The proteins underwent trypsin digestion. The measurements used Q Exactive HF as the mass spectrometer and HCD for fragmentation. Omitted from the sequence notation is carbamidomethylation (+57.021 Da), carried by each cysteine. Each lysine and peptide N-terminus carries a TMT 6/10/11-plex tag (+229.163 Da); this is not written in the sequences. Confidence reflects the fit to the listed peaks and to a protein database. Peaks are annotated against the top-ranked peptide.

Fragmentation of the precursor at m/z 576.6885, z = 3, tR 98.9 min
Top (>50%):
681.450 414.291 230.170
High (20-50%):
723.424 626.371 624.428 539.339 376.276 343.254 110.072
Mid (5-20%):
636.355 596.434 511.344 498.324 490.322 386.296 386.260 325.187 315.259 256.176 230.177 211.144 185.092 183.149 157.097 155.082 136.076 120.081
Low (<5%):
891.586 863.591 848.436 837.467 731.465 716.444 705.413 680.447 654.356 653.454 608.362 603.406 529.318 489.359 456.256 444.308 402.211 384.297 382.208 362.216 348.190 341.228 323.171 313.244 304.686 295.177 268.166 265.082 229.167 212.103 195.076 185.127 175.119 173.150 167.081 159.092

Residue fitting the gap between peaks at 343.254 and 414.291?
Peak-to-peak difference 71.037; matches alanine (A), residue mass 71.037.

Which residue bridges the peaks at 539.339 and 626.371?
Delta = 87.032; match: serine (S) (residue mass 87.032).

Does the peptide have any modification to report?
None.

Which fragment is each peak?
376.28 = y1 | 539.34 = y2 | 626.37 = y3 | 723.42 = y4 | 362.22 = y4^2+ | 837.47 = y5 | 343.25 = b1 | 414.29 = b2 | 511.34 = b3 | 624.43 = b4 | 681.45 = b5 | 891.59 = b7 | 608.36 = y3-H2O | 304.69 = y3-H2O^2+ | 705.41 = y4-H2O | 315.26 = a1 | 386.30 = a2 | 596.43 = a4 | 653.45 = a5 | 863.59 = a7 | 155.08 = int(GP) | 157.10 = int(PS-CO) | 167.08 = int(PS-H2O) | 183.15 = int(PL-CO) | 185.09 = int(PS) | 211.14 = int(PL) | 212.10 = int(NP) | 268.17 = int(PLG) | 325.19 = int(PLN) | 382.21 = int(GPLN) | 136.08 = Y immonium | 230.17 = tag ion

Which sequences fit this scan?
LAPLGPLNPSYK
How sure: 0.99

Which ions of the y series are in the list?
y1, y2, y3, y4 and y5.

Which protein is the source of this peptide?
MAP7 domain-containing protein 2 (MAP7D2, Q96T17), residues 206 to 217.